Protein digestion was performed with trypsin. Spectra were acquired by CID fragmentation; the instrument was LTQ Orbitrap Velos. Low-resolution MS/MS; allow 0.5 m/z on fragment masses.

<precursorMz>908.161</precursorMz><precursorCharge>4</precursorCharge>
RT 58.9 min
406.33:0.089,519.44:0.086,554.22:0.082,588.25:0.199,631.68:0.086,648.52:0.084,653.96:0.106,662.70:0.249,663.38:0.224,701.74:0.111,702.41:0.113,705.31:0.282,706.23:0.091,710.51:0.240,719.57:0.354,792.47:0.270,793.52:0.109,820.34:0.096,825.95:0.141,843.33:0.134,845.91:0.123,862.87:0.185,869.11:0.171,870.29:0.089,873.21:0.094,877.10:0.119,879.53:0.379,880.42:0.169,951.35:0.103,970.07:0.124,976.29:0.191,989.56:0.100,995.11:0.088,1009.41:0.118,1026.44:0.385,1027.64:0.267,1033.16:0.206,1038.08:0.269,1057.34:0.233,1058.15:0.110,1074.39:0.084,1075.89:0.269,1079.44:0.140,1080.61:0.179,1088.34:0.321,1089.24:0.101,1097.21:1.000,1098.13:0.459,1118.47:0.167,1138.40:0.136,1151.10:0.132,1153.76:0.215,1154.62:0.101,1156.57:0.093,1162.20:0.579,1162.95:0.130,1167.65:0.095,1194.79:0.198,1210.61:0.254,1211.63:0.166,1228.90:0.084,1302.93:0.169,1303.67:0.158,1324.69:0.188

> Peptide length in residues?
Peptide length = 34 residues.

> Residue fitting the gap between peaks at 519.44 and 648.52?
The two peaks differ by 129.08; this matches glutamate (E), residue mass 129.04.

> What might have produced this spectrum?
#1 KNDGTFSDTSSAIIPSTHMPDANSEFSSGEIQMK (secure, 99%)

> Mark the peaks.
406.33 y3; 519.44 y4; 648.52 y5; 663.38 b6; 719.57 b14^2+; 792.47 y7; 793.52 y7 isotope; 879.53 y8; 880.42 y8 isotope; 1026.44 y9; 1097.21 y20^2+; 1153.76 y21^2+; 1162.20 b33^3+; 1194.79 b23^2+; 1302.93 b25^2+; 1324.69 b13

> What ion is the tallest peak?
The peak at m/z 1097.21 is y20^2+: the last 20 residues (PSTHMPDANSEFSSGEIQMK), charge 2+.

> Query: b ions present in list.
b6, b13, b14, b23, b25 and b33.

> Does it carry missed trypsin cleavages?
The enzyme failed to cut after K1, giving a count of 1.